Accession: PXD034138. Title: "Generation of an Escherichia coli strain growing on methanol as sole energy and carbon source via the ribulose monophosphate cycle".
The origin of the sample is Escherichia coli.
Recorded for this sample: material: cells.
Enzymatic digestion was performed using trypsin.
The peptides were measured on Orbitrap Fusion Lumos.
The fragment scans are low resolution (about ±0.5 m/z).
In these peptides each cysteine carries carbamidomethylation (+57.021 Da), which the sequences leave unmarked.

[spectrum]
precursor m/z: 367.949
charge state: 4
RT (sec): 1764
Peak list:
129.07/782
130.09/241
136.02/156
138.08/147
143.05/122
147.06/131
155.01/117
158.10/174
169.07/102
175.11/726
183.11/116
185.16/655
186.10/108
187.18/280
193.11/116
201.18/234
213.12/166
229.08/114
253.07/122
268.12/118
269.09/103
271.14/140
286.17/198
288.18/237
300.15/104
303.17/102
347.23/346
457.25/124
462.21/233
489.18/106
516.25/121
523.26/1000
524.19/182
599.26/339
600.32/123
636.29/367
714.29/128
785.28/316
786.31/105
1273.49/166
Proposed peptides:
* LVETLKADHDATR (confidence 99%)
Modified residues: none
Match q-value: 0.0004
Protein match: 2',3'-cyclic-nucleotide 2'-phosphodiesterase/3'-nucleotidase (cpdB, P08331)
Protein's organism: Escherichia coli
Precursor neutral mass: 1467.767 Da
Ions assigned: 158.10 y1-NH3; 175.11 y1; 185.16 a2; 213.12 b2; 300.15 y5^2; 347.23 y3; 457.25 y8^2; 462.21 y4; 599.26 y5; 600.32 y5 13C; 714.29 y6; 785.28 y7; 786.31 y7 13C